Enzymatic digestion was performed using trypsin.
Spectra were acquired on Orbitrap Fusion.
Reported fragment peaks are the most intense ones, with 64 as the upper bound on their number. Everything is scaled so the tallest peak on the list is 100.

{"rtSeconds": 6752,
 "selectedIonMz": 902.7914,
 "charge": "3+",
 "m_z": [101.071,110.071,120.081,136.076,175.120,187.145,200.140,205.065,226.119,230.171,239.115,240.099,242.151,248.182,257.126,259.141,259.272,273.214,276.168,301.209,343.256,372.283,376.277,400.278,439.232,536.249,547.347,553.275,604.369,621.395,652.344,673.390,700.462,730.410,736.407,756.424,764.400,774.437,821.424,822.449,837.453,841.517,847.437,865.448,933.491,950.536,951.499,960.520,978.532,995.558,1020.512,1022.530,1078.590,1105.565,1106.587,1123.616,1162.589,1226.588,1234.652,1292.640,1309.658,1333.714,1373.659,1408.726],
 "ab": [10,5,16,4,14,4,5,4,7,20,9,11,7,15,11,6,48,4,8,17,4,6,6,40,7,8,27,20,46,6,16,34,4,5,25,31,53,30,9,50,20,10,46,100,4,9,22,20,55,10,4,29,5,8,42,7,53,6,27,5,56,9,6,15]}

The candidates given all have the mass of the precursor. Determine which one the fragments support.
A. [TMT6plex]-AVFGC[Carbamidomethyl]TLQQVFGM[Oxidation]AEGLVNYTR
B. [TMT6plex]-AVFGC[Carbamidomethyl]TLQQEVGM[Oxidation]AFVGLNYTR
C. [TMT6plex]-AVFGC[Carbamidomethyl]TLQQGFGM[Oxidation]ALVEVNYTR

Candidate A.

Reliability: 99%
Fragment annotation: y1 175.12; y2 276.17; y3 439.23; y4 553.28; y5 652.34; y7 822.45; y8 951.50; y9 1022.53; y11 1226.59; y12 1373.66; b1 301.21; b2 400.28; b3 547.35; b4 604.37; b5 764.40; b6 865.45; b7 978.53; b8 1106.59; b9 1234.65; b10 1333.71; y2-NH3 259.14; y4-NH3 536.25; y8-H2O 933.49; y10-CH4SO 1105.57; y11-CH4SO 1162.59; y12-CH4SO 1309.66; y13-CH4SO 1408.73; b6-H2O 847.44; b7-H2O 960.52; a1 273.21; a2 372.28; a5 736.41; a6 837.45; a7 950.54; a8 1078.59; GM[Oxidation] internal 205.07; LQ internal 242.15; QQ internal 257.13; Q immonium 101.07; F immonium 120.08; Y immonium 136.08; intact tag 230.17